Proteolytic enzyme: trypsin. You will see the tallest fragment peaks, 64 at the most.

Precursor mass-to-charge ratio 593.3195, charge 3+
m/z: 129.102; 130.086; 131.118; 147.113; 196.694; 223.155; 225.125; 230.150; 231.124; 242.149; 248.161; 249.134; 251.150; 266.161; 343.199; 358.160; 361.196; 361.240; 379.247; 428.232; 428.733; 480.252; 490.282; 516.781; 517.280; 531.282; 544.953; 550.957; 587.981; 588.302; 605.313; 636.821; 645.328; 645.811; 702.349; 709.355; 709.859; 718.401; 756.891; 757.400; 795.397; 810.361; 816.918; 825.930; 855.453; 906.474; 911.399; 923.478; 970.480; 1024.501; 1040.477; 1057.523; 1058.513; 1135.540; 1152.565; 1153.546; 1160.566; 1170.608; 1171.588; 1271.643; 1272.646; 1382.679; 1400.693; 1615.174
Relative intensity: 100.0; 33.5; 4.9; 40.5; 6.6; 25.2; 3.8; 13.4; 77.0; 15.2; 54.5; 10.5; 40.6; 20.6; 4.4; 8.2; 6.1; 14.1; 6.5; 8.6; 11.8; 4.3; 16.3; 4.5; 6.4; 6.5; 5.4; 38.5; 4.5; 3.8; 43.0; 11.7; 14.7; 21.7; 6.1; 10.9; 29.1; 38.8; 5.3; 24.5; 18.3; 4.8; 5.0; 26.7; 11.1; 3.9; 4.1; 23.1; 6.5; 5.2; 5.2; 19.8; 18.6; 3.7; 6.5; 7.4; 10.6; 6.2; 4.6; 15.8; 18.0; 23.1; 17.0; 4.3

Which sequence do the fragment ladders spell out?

Precursor m/z 593.3195, charge 3+, neutral mass 1776.937 Da.

The y-ion series, read from the C-terminus, with a start of 19.018 (water plus a proton):
y1 147.113: +128.095 = K
y2 248.161: +101.048 = T
y3 361.240: +113.079 = L/I
y4 490.282: +129.042 = E
y5 605.313: +115.031 = D
y6 718.401: +113.088 = L/I
y7 855.453: +137.052 = H
y8 970.480: +115.027 = D
y9 1057.523: +87.043 = S
y10 1170.608: +113.085 = L/I
y11 1271.643: +101.035 = T
Gap between the last y ion and the whole peptide (MH+): 506.30 = an unresolved gap

b-ion series, N-terminus onward, starting at 1.007 (a proton):
b2 266.161: +265.154 = a gap (could be H + K, in either order)
b3 379.247: +113.086 = L/I
b? 923.478: +544.231 = an unresolved gap

Given the precursor mass, the b ion at 379.247 and the y ion at 1271.643 break bonds that are 128.06 apart: Q

Combined: [gap 265.154]LQTLSDHLDELTK. These steps give only the mass of each gap. Leu and Ile weigh the same, so both are written L.

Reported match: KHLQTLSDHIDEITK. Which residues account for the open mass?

265.154: KH, 265.154 by calculation
The whole peptide comes to 1776.937 Da, against 1776.937 measured.

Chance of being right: 99%
Interpreted peaks: y(1)-H2O (129.102), y(1)-NH3 (130.086), y(1) (147.113), int(HL-CO) (223.155), y(2)-H2O (230.150), int(LQ) (242.149), y(2) (248.161), b(2)-NH3 (249.134), int(HL) (251.150), b(2) (266.161), int(LQT) (343.199), int(IDE) (358.160), y(3) (361.240), b(3) (379.247), y(7)++ (428.232), int(HLQT) (480.252), y(4) (490.282), y(5) (605.313), b(12)++ (709.355), y(6) (718.401), y(13)++ (756.891), y(14)-NH3++ (816.918), y(7) (855.453), b(8)-NH3 (906.474), b(8) (923.478), y(8) (970.480), y(9)-NH3 (1040.477), y(9) (1057.523), y(10) (1170.608), y(11) (1271.643), y(11) isotope (1272.646), y(12)-NH3 (1382.679), b(12)-NH3 (1400.693)